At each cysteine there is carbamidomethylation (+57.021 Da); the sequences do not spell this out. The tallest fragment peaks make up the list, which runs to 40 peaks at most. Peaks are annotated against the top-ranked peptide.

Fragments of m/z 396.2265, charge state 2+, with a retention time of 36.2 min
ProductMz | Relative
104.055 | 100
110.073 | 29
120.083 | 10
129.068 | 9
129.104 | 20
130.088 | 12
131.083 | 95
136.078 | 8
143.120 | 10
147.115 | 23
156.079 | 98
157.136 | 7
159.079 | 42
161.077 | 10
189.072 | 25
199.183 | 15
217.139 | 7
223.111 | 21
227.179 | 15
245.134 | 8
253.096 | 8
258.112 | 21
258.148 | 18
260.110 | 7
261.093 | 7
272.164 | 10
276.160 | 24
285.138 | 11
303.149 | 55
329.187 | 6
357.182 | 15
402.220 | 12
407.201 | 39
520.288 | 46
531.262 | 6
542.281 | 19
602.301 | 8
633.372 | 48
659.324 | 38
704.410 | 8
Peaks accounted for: y1 (147.12), y2 (276.16), y3 (407.20), y4 (520.29), y5 (633.37), y6 (704.41), b2 (159.08), b3 (272.16), y1-H2O (129.10), y1-NH3 (130.09), y2-H2O (258.15), a2 (131.08), int. LL-CO (199.18), int. LM-CO (217.14), int. LL (227.18), int. LM (245.13), int. ME (261.09), M immonium (104.06)
Leading candidate: SALLMEK
Reliability: almost certain
Also possible: nothing close
Theoretical neutral mass: 790.4259 Da
Error: +15.9 ppm
Share of listed intensity explained: 56%
Cleavages seen: 6 of 6
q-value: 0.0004
Precursor neutral mass: 790.438 Da

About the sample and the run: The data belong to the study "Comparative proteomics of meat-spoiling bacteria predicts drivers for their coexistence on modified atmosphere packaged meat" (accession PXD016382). Conditions of this sample: material: bacterial cells; medium: meat simulation medium; time: exponential growth phase. Enzymatic digestion was performed using trypsin. The fragmentation method was HCD, and the measurements were made on Q Exactive HF-X.